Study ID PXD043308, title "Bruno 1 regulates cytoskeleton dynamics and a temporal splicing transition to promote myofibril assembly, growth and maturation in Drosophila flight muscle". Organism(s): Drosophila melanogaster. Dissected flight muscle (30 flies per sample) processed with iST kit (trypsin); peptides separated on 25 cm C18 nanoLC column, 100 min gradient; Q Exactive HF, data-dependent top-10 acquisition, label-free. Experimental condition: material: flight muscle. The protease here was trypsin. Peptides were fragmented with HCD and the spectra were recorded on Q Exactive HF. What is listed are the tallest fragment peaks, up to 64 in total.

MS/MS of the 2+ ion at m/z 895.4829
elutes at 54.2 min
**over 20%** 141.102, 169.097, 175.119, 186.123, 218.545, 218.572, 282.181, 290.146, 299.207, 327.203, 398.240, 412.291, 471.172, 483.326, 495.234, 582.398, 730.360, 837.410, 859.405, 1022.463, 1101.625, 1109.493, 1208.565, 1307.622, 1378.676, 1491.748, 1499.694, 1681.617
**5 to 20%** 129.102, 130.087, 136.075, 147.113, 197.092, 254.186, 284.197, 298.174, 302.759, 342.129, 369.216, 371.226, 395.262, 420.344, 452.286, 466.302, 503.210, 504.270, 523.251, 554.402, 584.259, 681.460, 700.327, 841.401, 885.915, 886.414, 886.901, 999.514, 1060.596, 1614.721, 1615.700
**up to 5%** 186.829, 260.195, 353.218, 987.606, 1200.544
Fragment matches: 129.102: y1-H2O | 130.087: y1-NH3 | 136.075: immonium Y | 147.113: y1 | 260.195: y2 | 282.181: b2-NH3 | 284.197: IAV internal | 299.207: b2 | 342.129: PED internal | 371.226: y3-H2O | 395.262: b3-NH3 | 412.291: b3 | 466.302: b4-NH3 | 471.172: EPED internal | 483.326: b4 | 504.270: y4 | 554.402: a5 | 582.398: b5 | 584.259: PEDEI internal | 681.460: b6 | 730.360: y6 | 841.401: y7-H2O | 859.405: y7 | 1022.463: y8 | 1060.596: b9 | 1109.493: y9 | 1208.565: y10 | 1307.622: y11 | 1378.676: y12 | 1491.748: y13
Candidate peptides:
1. LK[Carbamidomethyl]IAVVSYEPEDEIK	medium
2. [Carbamidomethyl]-LKIAVVSYEPEDEIK	very low
Too few site-determining ions to place the modification firmly.
Measured neutral mass: 1788.951 Da